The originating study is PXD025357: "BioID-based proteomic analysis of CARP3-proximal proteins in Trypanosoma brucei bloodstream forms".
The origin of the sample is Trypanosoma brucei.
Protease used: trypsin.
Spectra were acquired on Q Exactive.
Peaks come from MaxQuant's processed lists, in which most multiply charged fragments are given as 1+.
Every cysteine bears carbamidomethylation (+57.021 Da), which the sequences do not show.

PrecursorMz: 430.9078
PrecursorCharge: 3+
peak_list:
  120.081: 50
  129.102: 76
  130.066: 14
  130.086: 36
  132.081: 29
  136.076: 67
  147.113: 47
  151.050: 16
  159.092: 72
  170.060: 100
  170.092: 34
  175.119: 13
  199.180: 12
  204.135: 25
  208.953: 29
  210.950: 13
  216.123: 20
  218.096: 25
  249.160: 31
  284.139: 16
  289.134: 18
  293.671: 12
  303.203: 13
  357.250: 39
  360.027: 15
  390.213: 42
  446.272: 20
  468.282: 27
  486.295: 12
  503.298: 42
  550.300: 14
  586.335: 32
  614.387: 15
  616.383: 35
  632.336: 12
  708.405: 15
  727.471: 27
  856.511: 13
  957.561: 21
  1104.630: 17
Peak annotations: 147.113 y1; 357.250 y3; 486.295 y4; 614.387 y5; 727.471 y6; 856.511 y7; 957.561 y8; 1104.630 y9; 129.102 y1-H2O; 130.086 y1-NH3; 468.282 y4-H2O; 120.081 Imm-F; 159.092 Imm-W
Sequence: WFTELKEPLK
Probability: 99%
Alternative assignments: n/a
PTMs: none | Molecular formula: C63H95N13O16 | Error: -0.3 ppm | Share of listed intensity explained: 39% | Cleavages seen: 8 of 9 | Protein: serine--tRNA ligase (Tb11.02.5020, Q384V4) | Species: Trypanosoma brucei | Observed mass: 1289.702 Da